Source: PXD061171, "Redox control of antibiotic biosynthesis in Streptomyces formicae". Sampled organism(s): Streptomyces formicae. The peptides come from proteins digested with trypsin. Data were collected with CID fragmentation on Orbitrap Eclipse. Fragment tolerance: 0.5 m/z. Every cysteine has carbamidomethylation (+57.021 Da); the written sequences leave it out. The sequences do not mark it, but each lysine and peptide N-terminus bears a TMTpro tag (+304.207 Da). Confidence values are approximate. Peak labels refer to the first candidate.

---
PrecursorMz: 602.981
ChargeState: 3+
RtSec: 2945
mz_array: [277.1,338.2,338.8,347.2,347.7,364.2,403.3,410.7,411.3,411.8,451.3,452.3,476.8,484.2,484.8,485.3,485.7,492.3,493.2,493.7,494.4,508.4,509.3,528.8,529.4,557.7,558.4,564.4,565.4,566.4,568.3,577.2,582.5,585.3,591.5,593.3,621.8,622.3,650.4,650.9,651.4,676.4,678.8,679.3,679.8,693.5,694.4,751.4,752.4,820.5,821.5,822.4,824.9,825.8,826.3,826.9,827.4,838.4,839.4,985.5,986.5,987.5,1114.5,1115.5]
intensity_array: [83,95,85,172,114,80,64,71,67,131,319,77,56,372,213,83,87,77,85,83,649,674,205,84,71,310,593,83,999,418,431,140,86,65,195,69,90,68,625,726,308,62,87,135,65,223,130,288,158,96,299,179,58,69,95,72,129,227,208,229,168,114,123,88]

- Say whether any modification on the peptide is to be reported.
  No, nothing to report.

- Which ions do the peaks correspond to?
  451.3 (y1 +K); 508.4 (y2 +G); 565.4 (y3 +G); 693.5 (y4 +Q); 347.2 (y4^2+); 411.8 (y5^2+ +E); 528.8 (y7^2+ +SF); 564.4 (y8^2+ +A); 593.3 (b2 +CQ); 751.4 (b4 +SA); 838.4 (b5 +S); 985.5 (b6 +F); 493.2 (b6^2+); 1114.5 (b7 +E); 557.7 (b7^2+); 621.8 (b8^2+ +Q); 650.4 (b9^2+ +G); 678.8 (b10^2+ +G); 676.4 (y4-17); 410.7 (b5-18^2+); 484.2 (b6-18^2+); 452.3 (y1 iso1); 509.3 (y2 iso1); 566.4 (y3 iso1); 694.4 (y4 iso1); 752.4 (b4 iso1); 986.5 (b6 iso1); 1115.5 (b7 iso1)

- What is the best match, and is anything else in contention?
  CQSASFEQGGK (prob. 99%)

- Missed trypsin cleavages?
  Missed sites: 0.

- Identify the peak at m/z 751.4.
  The peak at m/z 751.4 belongs to b4, i.e. the first 4 residues (CQSA), charge 1+.

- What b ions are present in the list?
  b2, b4, b5, b6, b7, b8, b9 and b10.